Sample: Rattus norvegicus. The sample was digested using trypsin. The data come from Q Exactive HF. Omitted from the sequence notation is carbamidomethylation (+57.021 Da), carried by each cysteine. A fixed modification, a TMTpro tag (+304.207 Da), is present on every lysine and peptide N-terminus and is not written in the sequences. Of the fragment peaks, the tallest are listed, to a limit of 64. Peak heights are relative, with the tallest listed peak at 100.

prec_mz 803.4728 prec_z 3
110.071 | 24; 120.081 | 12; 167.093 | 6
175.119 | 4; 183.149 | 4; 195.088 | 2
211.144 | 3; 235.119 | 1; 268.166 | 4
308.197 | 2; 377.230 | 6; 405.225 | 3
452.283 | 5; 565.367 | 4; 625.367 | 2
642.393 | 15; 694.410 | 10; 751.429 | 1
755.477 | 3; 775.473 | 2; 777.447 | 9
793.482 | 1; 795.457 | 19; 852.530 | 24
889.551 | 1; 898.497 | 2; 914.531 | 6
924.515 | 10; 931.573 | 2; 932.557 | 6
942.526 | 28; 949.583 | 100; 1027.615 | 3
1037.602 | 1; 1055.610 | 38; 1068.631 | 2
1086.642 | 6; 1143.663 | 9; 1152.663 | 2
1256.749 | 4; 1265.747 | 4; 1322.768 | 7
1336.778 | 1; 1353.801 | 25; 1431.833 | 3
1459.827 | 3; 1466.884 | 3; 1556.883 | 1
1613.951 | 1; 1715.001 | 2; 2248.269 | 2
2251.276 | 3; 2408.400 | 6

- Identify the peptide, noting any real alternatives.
  FLETFLPLGHPPLPGSLLR
Assignment confidence: 0.99

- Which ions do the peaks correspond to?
    175.119 y1 +R
  642.393 y6
  755.477 y7 +L
  852.530 y8 +P
  949.583 y9 +P
  1086.642 y10 +H
  1143.663 y11 +G
  1256.749 y12 +L
  1353.801 y13 +P
  1466.884 y14 +L
  1613.951 y15 +F
  1715.001 y16 +T
  452.283 b1 +F
  565.367 b2 +L
  694.410 b3 +E
  795.457 b4 +T
  942.526 b5 +F
  1055.610 b6 +L
  1152.663 b7 +P
  1265.747 b8 +L
  1322.768 b9 +G
  1459.827 b10 +H
  1556.883 b11 +P
  625.367 y6-NH3
  931.573 y9-H2O
  1068.631 y10-H2O
  1336.778 y13-NH3
  777.447 b4-H2O
  924.515 b5-H2O
  1037.602 b6-H2O
  914.531 a5
  1027.615 a6
  1431.833 a10
  2408.400 prec
  167.093 GH-CO internal
  183.149 LP-CO internal
  195.088 GH internal
  211.144 LP internal
  235.119 HP internal
  268.166 PLG internal
  308.197 PPL internal
  405.225 PLGH internal
  110.071 immonium H
  120.081 immonium F